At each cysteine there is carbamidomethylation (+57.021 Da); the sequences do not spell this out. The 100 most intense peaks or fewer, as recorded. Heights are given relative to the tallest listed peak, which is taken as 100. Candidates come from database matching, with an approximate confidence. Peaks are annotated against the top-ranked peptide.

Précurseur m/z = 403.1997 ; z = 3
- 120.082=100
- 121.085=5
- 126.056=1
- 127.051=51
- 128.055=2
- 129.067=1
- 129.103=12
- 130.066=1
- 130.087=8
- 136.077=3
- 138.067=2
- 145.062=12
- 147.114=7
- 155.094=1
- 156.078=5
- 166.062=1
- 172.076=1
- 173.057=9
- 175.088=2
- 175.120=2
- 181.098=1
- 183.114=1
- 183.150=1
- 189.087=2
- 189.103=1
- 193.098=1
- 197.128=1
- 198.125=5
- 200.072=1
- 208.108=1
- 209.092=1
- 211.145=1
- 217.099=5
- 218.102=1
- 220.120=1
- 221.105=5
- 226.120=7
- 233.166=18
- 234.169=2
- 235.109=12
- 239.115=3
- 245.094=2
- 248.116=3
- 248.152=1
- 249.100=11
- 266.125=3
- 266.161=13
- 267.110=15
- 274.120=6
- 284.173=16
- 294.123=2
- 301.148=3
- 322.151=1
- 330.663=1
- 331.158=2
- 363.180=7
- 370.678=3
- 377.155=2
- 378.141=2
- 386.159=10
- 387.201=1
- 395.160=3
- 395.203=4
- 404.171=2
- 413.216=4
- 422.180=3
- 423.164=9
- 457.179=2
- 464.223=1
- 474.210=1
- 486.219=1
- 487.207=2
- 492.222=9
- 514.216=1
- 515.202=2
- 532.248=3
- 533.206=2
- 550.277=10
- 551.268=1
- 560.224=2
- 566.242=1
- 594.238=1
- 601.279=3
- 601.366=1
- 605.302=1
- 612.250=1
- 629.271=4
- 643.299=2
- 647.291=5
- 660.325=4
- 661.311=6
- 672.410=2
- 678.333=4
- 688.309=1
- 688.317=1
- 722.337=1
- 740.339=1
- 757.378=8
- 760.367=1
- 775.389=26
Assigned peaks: 120.082 imm. F; 775.389 y6; 284.173 y2; 267.110 internal HE; 266.161 y2-H2O; 129.103 y1-H2O; 145.062 a2; 249.100 internal HE-H2O; 550.277 y4; 386.159 internal HEH-H2O; 492.222 internal PQHE; 173.057 b2; 130.087 y1-NH3; 757.378 y6-H2O; 363.180 internal PQH; 226.120 internal PQ; 147.114 y1; 661.311 y5-NH3; 121.085 imm. F M+1; 198.125 internal PQ-CO; 660.325 y5-H2O; 413.216 y3; 395.203 y3-H2O; 678.333 y5; 239.115 internal HE-CO; 266.125 internal QH; 331.158 y5-NH3^2+; 404.171 internal HEH; 330.663 y5-H2O^2+; 183.150 internal LP-CO; 211.145 internal LP
Rank 1: GDFLPQHEHK [very strong, 99%]
PTMs: none
Formula: C54H78N16O16
Calculated monoisotopic mass: 1206.5782 Da
Error: -0.7 ppm
Share of listed intensity explained: 61%
Protein match: Zinc finger FYVE domain-containing protein 16 (ZFYVE16, Q7Z3T8)

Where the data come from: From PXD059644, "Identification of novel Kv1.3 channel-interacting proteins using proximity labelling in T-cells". Derived from Homo sapiens. Experimental condition: strain: Jurkat clone E6-1; material: cells; medium: RPMI-1640 with 10% FBS. Proteins were cut into peptides with trypsin. Spectra were acquired on Q Exactive. Processing: isotope clusters collapsed and converted to charge 1; other peaks left as measured.